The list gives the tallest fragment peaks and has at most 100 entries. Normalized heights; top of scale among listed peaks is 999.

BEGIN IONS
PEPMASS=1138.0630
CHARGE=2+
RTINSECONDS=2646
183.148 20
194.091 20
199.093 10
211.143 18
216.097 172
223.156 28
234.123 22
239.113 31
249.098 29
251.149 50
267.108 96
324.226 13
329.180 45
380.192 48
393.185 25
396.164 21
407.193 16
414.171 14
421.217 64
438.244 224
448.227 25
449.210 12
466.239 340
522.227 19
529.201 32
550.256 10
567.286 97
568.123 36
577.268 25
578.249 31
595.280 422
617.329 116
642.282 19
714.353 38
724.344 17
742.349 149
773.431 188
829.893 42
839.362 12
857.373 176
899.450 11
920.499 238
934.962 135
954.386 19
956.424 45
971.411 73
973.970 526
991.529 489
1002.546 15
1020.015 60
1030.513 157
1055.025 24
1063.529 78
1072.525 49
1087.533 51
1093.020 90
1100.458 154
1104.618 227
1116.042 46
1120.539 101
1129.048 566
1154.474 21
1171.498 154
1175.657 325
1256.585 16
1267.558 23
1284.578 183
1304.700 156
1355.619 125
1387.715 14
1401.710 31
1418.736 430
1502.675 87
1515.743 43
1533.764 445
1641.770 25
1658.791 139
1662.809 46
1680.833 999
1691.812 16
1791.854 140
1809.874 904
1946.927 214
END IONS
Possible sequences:
1. TNLHEFDNEALAFRPILGSM, near certain, 99%
Modified residues: none; Monoisotopic mass: 2274.1103 Da; Error: +0.5 ppm; Cleavages seen: 17 of 19; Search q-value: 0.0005; Protein match: SUPPRESSOR-OF-WHITE-APRICOT/SURP RNA-binding domain containing protein 1 (SWAP1, O49570); Species: Arabidopsis thaliana; Measured neutral mass: 2274.111 Da; Termini: one end was not made by the enzyme
Explained peaks:
183.148: internal PI-CO
211.143: internal PI
216.097: b2
223.156: internal LH-CO
239.113: internal HE-CO
249.098: internal HE-H2O
251.149: internal LH
267.108: internal HE
324.226: internal PIL
329.180: b3
380.192: internal LHE
407.193: y4
438.244: a4
448.227: b4-H2O
449.210: b4-NH3
466.239: b4
529.201: internal HEFD
567.286: a5
577.268: b5-H2O
578.249: b5-NH3
595.280: b5
617.329: y6
714.353: a6
724.344: b6-H2O
742.349: b6
773.431: y7
829.893: b14++
839.362: b7-H2O
857.373: b7
920.499: y8
934.962: b16++
954.386: b8-NH3
971.411: b8
973.970: y17++
991.529: y9
1020.015: b18++
1030.513: y18++
1055.025: b19-NH3++
1063.529: b19++
1087.533: y19++
1100.458: b9
1104.618: y10
1129.048: p-H2O++
1154.474: b10-NH3
1171.498: b10
1175.657: y11
1256.585: a11
1267.558: b11-NH3
1284.578: b11
1304.700: y12
1355.619: b12
1401.710: y13-NH3
1418.736: y13
1502.675: b13
1515.743: y14-H2O
1533.764: y14
1641.770: b14-NH3
1658.791: b14
1662.809: y15-H2O
1680.833: y15
1791.854: y16-H2O
1809.874: y16
1946.927: y17

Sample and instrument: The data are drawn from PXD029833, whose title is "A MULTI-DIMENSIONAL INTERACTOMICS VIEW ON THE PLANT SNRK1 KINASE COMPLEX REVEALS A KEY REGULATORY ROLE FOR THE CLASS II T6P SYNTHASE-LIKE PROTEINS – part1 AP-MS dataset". Species sampled: Arabidopsis thaliana. Protein cleavage by trypsin.